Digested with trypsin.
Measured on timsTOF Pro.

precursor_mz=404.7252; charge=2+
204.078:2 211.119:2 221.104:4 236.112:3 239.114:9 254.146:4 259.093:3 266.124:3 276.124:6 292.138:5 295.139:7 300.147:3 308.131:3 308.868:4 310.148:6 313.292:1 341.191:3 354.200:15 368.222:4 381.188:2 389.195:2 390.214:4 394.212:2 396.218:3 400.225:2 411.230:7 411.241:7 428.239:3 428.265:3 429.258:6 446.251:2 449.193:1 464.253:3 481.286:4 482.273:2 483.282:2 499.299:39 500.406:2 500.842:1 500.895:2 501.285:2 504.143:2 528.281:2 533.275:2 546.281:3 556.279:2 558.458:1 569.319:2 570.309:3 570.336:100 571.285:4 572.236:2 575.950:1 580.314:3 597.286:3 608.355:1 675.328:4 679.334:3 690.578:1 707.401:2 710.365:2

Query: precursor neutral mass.
Computed: 807.436 Da. Method: (m/z − 1.00728) × 2.

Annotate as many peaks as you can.
428.265 y4
499.299 y5 +A
570.336 y6 +A
707.401 y7 +H
354.200 y7++
239.114 b2 +TH
310.148 b3 +A
381.188 b4 +A
411.230 y4-NH3
482.273 y5-NH3
221.104 b2-H2O
292.138 b3-H2O
211.119 a2
396.218 parent-NH3++

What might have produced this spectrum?
1. THAAPGVR (prob. 0.95)

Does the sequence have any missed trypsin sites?
No missed sites.

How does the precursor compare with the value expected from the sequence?
+0.9 ppm, based on a calculated m/z of 404.7248.